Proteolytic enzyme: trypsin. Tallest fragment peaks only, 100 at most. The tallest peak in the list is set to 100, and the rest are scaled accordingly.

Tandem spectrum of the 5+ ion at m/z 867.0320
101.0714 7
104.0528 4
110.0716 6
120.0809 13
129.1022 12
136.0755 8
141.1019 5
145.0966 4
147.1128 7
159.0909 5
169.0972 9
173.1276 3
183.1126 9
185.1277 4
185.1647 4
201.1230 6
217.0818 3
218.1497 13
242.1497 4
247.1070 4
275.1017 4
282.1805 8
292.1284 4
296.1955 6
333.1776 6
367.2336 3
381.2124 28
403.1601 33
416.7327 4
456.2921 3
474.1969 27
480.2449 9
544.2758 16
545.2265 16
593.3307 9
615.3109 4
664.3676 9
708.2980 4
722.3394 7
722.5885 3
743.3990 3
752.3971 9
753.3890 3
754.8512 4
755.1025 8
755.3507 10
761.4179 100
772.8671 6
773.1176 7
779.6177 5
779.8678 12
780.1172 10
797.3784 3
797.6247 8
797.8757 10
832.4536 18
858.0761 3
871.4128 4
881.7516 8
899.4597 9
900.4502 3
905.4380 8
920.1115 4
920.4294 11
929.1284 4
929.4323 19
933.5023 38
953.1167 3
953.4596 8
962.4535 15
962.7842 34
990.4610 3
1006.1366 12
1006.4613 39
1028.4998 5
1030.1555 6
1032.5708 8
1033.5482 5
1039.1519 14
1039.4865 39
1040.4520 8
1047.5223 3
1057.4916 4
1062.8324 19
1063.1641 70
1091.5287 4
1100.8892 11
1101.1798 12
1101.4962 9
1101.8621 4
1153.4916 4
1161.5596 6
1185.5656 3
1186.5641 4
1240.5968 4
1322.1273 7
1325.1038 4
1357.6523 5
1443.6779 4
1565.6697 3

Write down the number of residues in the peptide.
Residue count: 39.

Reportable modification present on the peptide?
Yes. What should be reported: cyclisation to pyroglutamate on the N-terminus.

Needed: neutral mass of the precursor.
By the relation M = (m/z − 1.00728) × 5, M is 4330.124 Da.

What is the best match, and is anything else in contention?
[Gln->pyro-Glu]-QYQAAYEQELKDDLKGDLSGHFEHVMVALVTAPALFDAK (prob. 99%)

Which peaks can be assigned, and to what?
| m/z | ion |
|---|---|
| 761.4179 | y7 |
| 1063.1641 | b28+++ isotope |
| 1039.4865 | b27+++ isotope |
| 933.5023 | y9 |
| 962.7842 | b25+++ isotope |
| 403.1601 | b3 |
| 381.2124 | y7++ |
| 474.1969 | b4 |
| 1062.8324 | b28+++ |
| 929.4323 | b24+++ |
| 832.4536 | y8 |
| 544.2758 | PALFD internal |
| 962.4535 | b25+++ |
| 1039.1519 | b27+++ |
| 218.1497 | y2 |
| 120.0809 | immonium F |
| 1006.1366 | b26+++ |
| 129.1022 | y1-H2O |
| 169.0972 | AP internal |
| 593.3307 | y5 |
| 664.3676 | y6 |
| 480.2449 | y4 |
| 282.1805 | PAL internal |
| 136.0755 | immonium Y |
| 1032.5708 | y10 |
| 101.0714 | immonium Q |
| 147.1128 | y1 |
| 110.0716 | immonium H |
| 333.1776 | y3 |
| 201.1230 | y2-NH3 |
| 141.1019 | AP-CO internal |
| 104.0528 | immonium M |
| 416.7327 | y8++ |
| 708.2980 | b6 |
| 185.1277 | AL internal |
| 247.1070 | a2 |
| 615.3109 | PALFDA internal |
| 292.1284 | YQ internal |
| 275.1017 | b2 |
| 1325.1038 | b23++ |
| 1565.6697 | b13 |
| 743.3990 | y7-H2O |